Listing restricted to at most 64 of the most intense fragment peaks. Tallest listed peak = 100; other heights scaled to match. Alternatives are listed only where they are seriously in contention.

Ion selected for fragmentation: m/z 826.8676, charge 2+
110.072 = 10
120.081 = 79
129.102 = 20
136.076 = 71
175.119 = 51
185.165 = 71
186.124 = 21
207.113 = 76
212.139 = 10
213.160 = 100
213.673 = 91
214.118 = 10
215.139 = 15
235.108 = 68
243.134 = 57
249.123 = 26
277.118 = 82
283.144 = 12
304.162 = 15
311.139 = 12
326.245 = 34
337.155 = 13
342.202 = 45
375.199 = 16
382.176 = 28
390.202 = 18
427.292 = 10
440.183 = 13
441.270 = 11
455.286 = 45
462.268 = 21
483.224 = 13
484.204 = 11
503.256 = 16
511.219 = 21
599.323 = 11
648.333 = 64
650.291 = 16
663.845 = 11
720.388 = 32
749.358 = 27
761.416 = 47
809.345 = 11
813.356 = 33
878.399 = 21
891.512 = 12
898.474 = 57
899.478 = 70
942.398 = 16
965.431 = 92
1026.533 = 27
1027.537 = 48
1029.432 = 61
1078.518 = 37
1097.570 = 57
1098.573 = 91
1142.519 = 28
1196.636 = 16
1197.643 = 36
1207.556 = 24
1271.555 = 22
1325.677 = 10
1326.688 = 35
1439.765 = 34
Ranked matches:
  AYFELSEYM(+15.99)QAER, probability 0.99
Modifications: oxidation on M9
Elemental formula: C73H105N17O25S
Monoisotopic mass: 1651.7188 Da
Mass error: +1.1 ppm
Share of listed intensity explained: 38%
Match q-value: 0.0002
Protein: Cell division cycle protein 27 homolog (CDC27, P30260)
Taxon: Homo sapiens
Labelled peaks: 965.431 is y8-CH4SO | 120.081 is immonium F | 207.113 is a2 | 136.076 is immonium Y | 235.108 is b2 | 1029.432 is y8 | 175.119 is y1 | 1078.518 is y9-CH4SO | 813.356 is y6 | 382.176 is b3 | 1142.519 is y9 | 749.358 is y6-CH4SO | 1207.556 is y10-CH4SO | 1271.555 is y10 | 878.399 is y7-CH4SO | 511.219 is b4 | 390.202 is FEL internal | 650.291 is y5 | 503.256 is y4 | 942.398 is y7 | 375.199 is y3 | 304.162 is y2 | 483.224 is a4 | 440.183 is YFE internal
Likely also present: LVLEVAQHLGESTVR, charge 2, m/z 825.96; its peaks: 213.160 is b2 | 326.245 is b3 | 455.286 is b4 | 462.268 is y4 | 648.333 is y6 | 761.416 is y7 | 898.474 is y8 | 1026.533 is y9 | 1097.570 is y10 | 1196.636 is y11 | 1325.677 is y12

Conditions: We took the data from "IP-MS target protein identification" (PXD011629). Conditions of this sample: material: SDS-PAGE gel band of immunoprecipitate; treatment: immunoprecipitation with monoclonal antibody; extract: antibody pull-down, in-gel digest. Cleavage enzyme: trypsin. Peptide fragmentation: HCD.